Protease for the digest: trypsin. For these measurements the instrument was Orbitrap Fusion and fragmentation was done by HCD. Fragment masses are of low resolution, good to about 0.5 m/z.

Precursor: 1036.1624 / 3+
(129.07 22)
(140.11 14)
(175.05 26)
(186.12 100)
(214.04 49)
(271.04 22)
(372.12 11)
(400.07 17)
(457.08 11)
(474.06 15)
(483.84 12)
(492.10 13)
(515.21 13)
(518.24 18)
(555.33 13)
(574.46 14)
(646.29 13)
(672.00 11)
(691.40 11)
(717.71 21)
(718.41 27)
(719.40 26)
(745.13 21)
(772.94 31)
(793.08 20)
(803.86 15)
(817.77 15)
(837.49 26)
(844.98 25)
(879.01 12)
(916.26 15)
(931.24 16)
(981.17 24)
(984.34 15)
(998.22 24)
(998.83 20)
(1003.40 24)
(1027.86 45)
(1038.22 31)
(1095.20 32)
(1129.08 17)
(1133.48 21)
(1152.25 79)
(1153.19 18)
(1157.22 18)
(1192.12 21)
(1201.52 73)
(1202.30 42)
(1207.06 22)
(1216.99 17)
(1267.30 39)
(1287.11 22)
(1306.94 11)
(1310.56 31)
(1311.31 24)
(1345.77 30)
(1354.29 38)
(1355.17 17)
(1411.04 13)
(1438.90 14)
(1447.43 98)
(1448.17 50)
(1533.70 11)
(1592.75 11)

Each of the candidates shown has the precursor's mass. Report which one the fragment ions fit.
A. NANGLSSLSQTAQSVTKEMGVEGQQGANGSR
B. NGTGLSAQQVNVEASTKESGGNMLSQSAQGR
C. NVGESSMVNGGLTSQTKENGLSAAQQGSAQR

Which one? C, NVGESSMVNGGLTSQTKENGLSAAQQGSAQR. Looking at matched b and y ions, we get 5 for A, 4 for B and 22 for C.

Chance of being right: 0.99
Peak labels: 186.12 is a2, 1447.43 is y29++, 1152.25 is y23++, 1201.52 is y24++, 214.04 is b2, 1267.30 is y25++, 1354.29 is y27++, 1095.20 is y22++, 1310.56 is y26++, 772.94 is y15++, 1038.22 is y20++, 175.05 is y1, 998.22 is y30+++, 1003.40 is y10, 271.04 is b3, 518.24 is y5, 400.07 is b4, 931.24 is y18++, 916.26 is y9, 646.29 is y6, 372.12 is a4